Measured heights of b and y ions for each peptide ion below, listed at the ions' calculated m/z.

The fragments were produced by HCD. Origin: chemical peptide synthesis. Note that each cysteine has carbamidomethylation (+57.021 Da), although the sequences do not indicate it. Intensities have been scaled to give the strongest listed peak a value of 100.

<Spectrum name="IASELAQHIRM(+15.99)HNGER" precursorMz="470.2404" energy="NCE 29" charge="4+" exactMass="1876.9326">
<moz>565.278 588.957 682.834 739.376 583.286 493.253 647.315 185.128 803.897 536.267 514.756 175.119 458.214 455.558 568.614 847.413 401.203 475.226 852.418 361.183 389.193 850.442 759.320 633.835 431.879 272.160</moz>
<rel>100 84 53 45 41 29 26 26 16 15 11 9 9 9 9 5 5 4 2 2 2 2 1 1 1 1</rel>
<ann>"y14³⁺" "y15³⁺" "y11²⁺" "y12²⁺" "y9²⁺" "y12³⁺" "y10²⁺" "b2" "y13²⁺" "y13³⁺" "y8²⁺" "y1" "y7²⁺" "y11³⁺" "b15³⁺" "y14²⁺" "b4" "y4" "b15²⁺" "y3" "y9³⁺" "b8" "y6" "b11²⁺" "y10³⁺" "b3"</ann>
</Spectrum>

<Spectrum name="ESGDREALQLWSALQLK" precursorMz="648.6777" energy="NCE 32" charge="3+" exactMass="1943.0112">
<moz>659.409 845.488 986.454 858.395 1099.538 958.572 572.377 501.340 745.311 493.731 388.255 260.197 147.113 550.273 643.312 864.476 423.248 429.701 1086.631 907.992 674.274 217.082 373.159 686.828 700.401 545.231 330.208 1285.617</moz>
<rel>100 79 48 38 30 28 27 19 17 14 13 13 7 6 6 6 6 6 5 3 3 3 3 2 1 1 1 1</rel>
<ann>"y6" "y7" "b9" "b8" "b10" "y8" "y5" "y4" "b7" "b9²⁺" "y3" "y2" "y1" "b10²⁺" "b11²⁺" "y15²⁺" "y7²⁺" "b8²⁺" "y9" "y16²⁺" "b6" "b2" "b7²⁺" "b12²⁺" "y12²⁺" "b5" "y6²⁺" "b11"</ann>
</Spectrum>

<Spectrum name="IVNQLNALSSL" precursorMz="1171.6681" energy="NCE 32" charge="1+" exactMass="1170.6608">
<moz>455.261 753.425 568.345 327.203 213.160 682.388 866.509 306.166 219.134 419.250 717.414 953.541 490.287 132.102</moz>
<rel>100 62 45 41 33 18 7 4 4 3 2 2 1 1</rel>
<ann>"b4" "b7" "b5" "b3" "b2" "b6" "b8" "y3" "y2" "y4" "y7" "b9" "y5" "y1"</ann>
</Spectrum>

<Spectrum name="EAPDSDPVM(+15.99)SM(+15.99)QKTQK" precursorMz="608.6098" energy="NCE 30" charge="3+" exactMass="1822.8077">
<moz>605.302 812.371 763.845 706.331 866.440 662.815 201.087 507.241 1013.475 147.113 376.219 1209.597 433.724 504.314 275.171 632.373 779.408 556.776</moz>
<rel>100 60 57 51 13 13 12 11 9 7 7 6 4 3 3 3 2 2</rel>
<ann>"y10²⁺" "y14²⁺" "y13²⁺" "y12²⁺" "y7" "y11²⁺" "b2" "y8²⁺" "y8" "y1" "y3" "y10" "y7²⁺" "y4" "y2" "y5" "y6" "y9²⁺"</ann>
</Spectrum>

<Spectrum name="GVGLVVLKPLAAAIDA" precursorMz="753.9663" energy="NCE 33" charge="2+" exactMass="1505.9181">
<moz>327.203 214.119 426.271 1118.730 709.443 525.340 1081.662 638.424 741.414 157.097 205.082 1047.693 1189.767 869.509 1180.730 982.593 976.655 766.519 389.203 318.166 524.350 559.868 460.240 863.571</moz>
<rel>100 81 76 62 42 37 26 25 22 21 20 19 18 17 17 16 8 7 6 6 6 5 4 3</rel>
<ann>"b4" "b3" "b5" "b12" "b15²⁺" "b6" "y11" "b7" "y8" "b2" "y2" "b11" "b13" "y9" "y12" "y10" "b10" "b8" "y4" "y3" "b11²⁺" "b12²⁺" "y5" "b9"</ann>
</Spectrum>

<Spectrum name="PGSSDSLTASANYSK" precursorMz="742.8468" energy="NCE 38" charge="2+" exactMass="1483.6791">
<moz>155.081 234.145 444.173 242.114 841.405 397.208 669.320 511.251 740.357 147.113 582.288 329.146 1041.521 644.289 954.489 531.205 1387.634 816.373 745.336 1088.485 1243.580 1156.548 1330.612 974.443 903.405</moz>
<rel>100 80 63 61 61 56 52 46 43 39 38 21 19 17 16 15 13 10 10 8 7 6 6 4 3</rel>
<ann>"b2" "y2" "b5" "b3" "y8" "y3" "y6" "y4" "y7" "y1" "y5" "b4" "y10" "b7" "y9" "b6" "y14" "b9" "b8" "b12" "y12" "y11" "y13" "b11" "b10"</ann>
</Spectrum>

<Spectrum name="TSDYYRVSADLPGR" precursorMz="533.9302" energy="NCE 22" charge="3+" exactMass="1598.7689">
<moz>706.352 749.868 648.838 189.087 567.307 329.193 442.277 557.304 304.114 628.341 579.757 485.775 715.373 486.725 443.209 467.177 1158.506 393.674 165.100 636.299 786.342 885.410 972.442 814.442 175.119 221.642 358.190 407.725 630.241 1043.479 1271.590 314.674 232.140 279.156 684.825</moz>
<rel>100 29 24 21 18 10 6 6 5 4 3 3 3 2 2 1 1 1 1 1 1 1 1 1 1 1 1 1 1 1 1 1 1 1 1</rel>
<ann>"y12²⁺" "y13²⁺" "y11²⁺" "b2" "y10²⁺" "y3" "y4" "y5" "b3" "y6" "b10²⁺" "y9²⁺" "y7" "b8²⁺" "b7²⁺" "b4" "b10" "b6²⁺" "y3²⁺" "b11²⁺" "b6" "b7" "b8" "y8" "y1" "y4²⁺" "y7²⁺" "y8²⁺" "b5" "b9" "b11" "y6²⁺" "y2" "y5²⁺" "b12²⁺"</ann>
</Spectrum>